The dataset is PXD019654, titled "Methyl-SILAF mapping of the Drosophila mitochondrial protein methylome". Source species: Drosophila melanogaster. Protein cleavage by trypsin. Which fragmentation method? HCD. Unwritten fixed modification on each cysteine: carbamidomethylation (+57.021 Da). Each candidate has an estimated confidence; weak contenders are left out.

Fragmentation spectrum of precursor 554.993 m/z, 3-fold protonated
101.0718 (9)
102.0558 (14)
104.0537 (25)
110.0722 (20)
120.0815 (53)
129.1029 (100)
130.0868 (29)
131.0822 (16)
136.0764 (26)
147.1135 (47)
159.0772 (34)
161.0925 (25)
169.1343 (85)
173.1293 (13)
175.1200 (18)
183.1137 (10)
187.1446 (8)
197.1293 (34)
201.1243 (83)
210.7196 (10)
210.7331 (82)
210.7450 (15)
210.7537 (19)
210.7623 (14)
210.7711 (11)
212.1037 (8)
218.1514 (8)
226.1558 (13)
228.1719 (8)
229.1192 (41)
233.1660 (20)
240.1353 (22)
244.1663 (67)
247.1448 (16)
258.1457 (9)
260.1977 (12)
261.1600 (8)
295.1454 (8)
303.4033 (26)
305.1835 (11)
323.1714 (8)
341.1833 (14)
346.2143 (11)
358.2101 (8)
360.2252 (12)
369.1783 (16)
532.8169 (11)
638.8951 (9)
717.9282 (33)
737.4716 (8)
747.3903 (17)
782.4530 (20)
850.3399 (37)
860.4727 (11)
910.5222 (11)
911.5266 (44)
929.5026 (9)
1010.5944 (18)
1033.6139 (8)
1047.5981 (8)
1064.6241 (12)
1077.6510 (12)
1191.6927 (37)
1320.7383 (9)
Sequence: VEGTVIPRPAATINPK (strong)
Chemical formula: C74H127N21O22
Monoisotopic mass: 1661.9465 Da
Intensity explained: 38%
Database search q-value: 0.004
Protein match: Aspartyl-tRNA synthetase, mitochondrial, isoform D (AspRS-m, M9PDL2)
Position in protein: 529-544
Observed mass: 1661.957 Da
Stretches of unproven order: G3-T4, V5-I6, P7-I13
Assigned peaks:
* 147.1135 = y1
* 244.1663 = y2
* 358.2101 = y3
* 1064.6241 = y10
* 532.8169 = y10^2
* 638.8951 = y12^2
* 717.9282 = y14^2
* 782.4530 = y15^2
* 229.1192 = b2
* 129.1029 = y1-H2O
* 130.0868 = y1-NH3
* 226.1558 = y2-H2O
* 341.1833 = y3-NH3
* 1047.5981 = y10-NH3
* 369.1783 = b4-H2O
* 201.1243 = a2
* 258.1457 = a3
* 240.1353 = internal-PAA
* 102.0558 = Imm-E